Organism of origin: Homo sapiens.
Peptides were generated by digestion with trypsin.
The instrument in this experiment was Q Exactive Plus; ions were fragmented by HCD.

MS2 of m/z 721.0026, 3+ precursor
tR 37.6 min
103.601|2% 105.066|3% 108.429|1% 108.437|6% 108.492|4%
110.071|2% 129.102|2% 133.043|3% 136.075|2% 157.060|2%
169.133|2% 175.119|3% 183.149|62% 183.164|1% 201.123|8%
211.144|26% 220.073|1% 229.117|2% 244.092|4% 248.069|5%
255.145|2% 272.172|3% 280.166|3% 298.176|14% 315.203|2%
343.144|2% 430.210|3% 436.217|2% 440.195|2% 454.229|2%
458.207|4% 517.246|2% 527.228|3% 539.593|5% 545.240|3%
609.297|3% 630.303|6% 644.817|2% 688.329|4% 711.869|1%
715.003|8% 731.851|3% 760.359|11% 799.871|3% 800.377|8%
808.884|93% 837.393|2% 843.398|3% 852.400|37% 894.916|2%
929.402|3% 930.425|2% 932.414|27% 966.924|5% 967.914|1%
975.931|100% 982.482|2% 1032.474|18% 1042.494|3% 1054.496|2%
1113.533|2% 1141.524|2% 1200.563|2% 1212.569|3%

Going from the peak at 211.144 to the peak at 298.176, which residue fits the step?
They sit 87.032 apart, and that matches serine (S) (residue mass 87.032).

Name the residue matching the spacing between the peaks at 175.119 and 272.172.
Difference 97.053, in line with proline (P) (residue mass 97.053).

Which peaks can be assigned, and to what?
imm(C(cam)) at 133.043, y1 at 175.119, a2 at 183.149, LS internal at 201.123, b2 at 211.144, SC(cam)-CO internal at 220.073, SC(cam) internal at 248.069, y2-NH3 at 255.145, y2 at 272.172, b3-H2O at 280.166, b3 at 298.176, a4 at 430.210, b4-H2O at 440.195, b4 at 458.207, a5 at 517.246, b5-H2O at 527.228, b5 at 545.240, y10++ at 609.297, y5 at 630.303, y11++ at 644.817, y12++ at 688.329, precursor-H2O+++ at 715.003, y13++ at 731.851, y14++ at 760.359, y15-NH3++ at 800.377, y15++ at 808.884, y16-H2O++ at 843.398, y16++ at 852.400, y7-NH3 at 929.402, y17++ at 932.414, y18-H2O++ at 966.924, y18++ at 975.931, y19++ at 1032.474, y8-NH3 at 1042.494, y9-NH3 at 1113.533, y10-NH3 at 1200.563

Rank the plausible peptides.
PLSC(cam)SPGSSASAIC(cam)RPTC(cam)PR, 99%

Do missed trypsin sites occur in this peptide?
Missed sites: 0.

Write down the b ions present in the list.
b2, b3, b4 and b5.

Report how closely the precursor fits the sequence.
Calculated m/z 721.0031 implies an error of -0.7 ppm.

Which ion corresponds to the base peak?
m/z 975.931, ion y18++, the last 18 residues (SCSPGSSASAICRPTCPR), charge 2+.